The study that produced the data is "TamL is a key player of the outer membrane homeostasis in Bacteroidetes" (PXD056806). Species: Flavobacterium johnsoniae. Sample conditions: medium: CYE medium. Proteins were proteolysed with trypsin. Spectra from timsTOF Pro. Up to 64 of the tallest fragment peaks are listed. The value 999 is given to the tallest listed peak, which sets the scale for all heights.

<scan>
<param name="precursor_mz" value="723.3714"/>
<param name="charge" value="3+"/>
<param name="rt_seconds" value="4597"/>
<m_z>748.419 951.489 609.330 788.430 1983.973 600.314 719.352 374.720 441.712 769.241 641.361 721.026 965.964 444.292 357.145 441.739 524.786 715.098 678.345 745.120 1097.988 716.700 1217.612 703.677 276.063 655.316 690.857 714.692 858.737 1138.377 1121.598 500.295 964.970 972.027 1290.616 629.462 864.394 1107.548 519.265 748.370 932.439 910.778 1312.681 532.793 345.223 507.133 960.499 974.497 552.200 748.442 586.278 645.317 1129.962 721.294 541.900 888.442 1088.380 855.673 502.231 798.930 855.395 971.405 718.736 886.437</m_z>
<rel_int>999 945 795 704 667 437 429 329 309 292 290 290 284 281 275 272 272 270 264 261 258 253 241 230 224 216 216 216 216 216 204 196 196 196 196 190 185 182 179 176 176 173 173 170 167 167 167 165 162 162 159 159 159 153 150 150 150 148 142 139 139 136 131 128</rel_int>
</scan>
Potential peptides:
#1 RLEELFYPGDSIPLYLDK [90%]
Modifications: none
Monoisotopic mass: 2167.1201 Da
Precursor mass error: -12.8 ppm
Bond coverage: 5 of 17
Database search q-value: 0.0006
From protein: UvrABC system protein C (uvrC, A5FM03)
Protein positions: 493-510
Order not fixed by the main ion series: R1-L5, G9-I12, P13-K18
Ions assigned: y6 at 748.419; y6(2+) at 374.720; y11(2+) at 609.330; y12(2+) at 690.857; b5 at 641.361; b6 at 788.430; b7 at 951.489; b8(2+) at 524.786; y11-18(2+) at 600.314; b11-17 at 1290.616; b11-18(2+) at 645.317; b15-18(2+) at 888.442